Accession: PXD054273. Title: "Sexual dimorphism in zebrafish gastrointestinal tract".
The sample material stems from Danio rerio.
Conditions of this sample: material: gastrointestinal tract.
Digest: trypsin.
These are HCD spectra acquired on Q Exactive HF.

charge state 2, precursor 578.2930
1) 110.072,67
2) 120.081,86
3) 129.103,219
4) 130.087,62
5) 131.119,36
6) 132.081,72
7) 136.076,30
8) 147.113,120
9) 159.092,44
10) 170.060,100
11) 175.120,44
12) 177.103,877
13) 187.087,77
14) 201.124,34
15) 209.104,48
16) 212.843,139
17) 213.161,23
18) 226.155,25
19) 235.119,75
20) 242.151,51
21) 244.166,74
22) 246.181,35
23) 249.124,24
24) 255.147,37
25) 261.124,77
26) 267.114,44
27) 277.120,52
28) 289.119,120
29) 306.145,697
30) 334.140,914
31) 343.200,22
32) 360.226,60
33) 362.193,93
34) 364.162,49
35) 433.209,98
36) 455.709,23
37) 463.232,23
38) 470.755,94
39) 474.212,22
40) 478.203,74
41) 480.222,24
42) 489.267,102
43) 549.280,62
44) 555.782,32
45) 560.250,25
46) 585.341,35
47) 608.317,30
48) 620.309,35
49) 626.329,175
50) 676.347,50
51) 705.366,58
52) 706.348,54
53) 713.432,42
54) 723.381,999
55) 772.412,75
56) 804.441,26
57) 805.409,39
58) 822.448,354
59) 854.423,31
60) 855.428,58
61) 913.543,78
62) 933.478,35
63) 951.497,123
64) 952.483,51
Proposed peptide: [Carbamidomethyl]-FEVPHENVK (85%); else none of these (15%)
PTMs: carbamidomethylation on the N-terminus | Theoretical neutral mass: 1154.5720 Da | Precursor mass error: -0.5 ppm | Share of listed intensity explained: 75% | Backbone bonds with an ion: 8 of 8 | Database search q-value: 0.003 | Stretches of unproven order: none
Peak annotations: y6 723.381; b2 334.140; a1 177.103; a2 306.145; y7 822.448; y1-H2O 129.103; y5 626.329; y8 951.497; y1 147.113; y4 489.267; b3 433.209; y6(2+) 362.193; immonium F 120.081; PH internal 235.119; PHEN internal 478.203; immonium H 110.072; y1-NH3 130.087; y3 360.226; y6-H2O 705.366; y6-NH3 706.348; PHE internal 364.162; y8-H2O 933.478; y2 246.181; y5-H2O 608.317; y7-H2O 804.441; HENV internal 480.222; b7(2+) 455.709; EVPH internal 463.232; y3-NH3 343.200